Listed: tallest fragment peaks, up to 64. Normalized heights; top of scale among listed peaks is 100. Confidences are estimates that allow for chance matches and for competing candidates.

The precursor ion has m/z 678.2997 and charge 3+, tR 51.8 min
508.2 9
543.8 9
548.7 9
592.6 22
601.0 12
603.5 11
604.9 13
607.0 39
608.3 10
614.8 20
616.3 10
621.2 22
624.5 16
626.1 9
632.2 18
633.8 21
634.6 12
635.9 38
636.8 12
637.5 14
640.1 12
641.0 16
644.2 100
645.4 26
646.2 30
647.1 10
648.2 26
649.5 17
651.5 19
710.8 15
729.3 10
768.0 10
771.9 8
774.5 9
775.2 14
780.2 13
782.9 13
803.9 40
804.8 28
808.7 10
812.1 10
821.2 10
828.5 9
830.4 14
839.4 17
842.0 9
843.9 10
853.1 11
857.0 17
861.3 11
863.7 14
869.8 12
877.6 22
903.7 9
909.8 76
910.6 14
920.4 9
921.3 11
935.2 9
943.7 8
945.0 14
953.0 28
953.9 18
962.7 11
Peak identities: 909.8 y15++, 607.0 y15+++, 953.0 y16++ +S, 635.9 y16+++
Proposed sequence: KSPDGEGTATWEHWEM(ox)R, probability 0.90
Molecular formula: C87H125N25O30S
Error: +1.4 ppm
Share of listed intensity explained: 16%
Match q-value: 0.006
From protein: Small ribosomal subunit protein uS10 (rps10p, A0A384LFL3)
Protein positions: 51-67
Organism: Haloferax volcanii

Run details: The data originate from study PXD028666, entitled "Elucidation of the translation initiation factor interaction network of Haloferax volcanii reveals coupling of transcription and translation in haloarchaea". Organism(s): Haloferax volcanii. Conditions of this sample: material: cytoplasmic extract, nickel affinity eluate; extract: His6-tag co-affinity isolation, tryptic digest. The digest was prepared with trypsin. Which instrument and fragmentation? LTQ Orbitrap Velos and CID. Expect fragment mass errors of up to 0.5 m/z.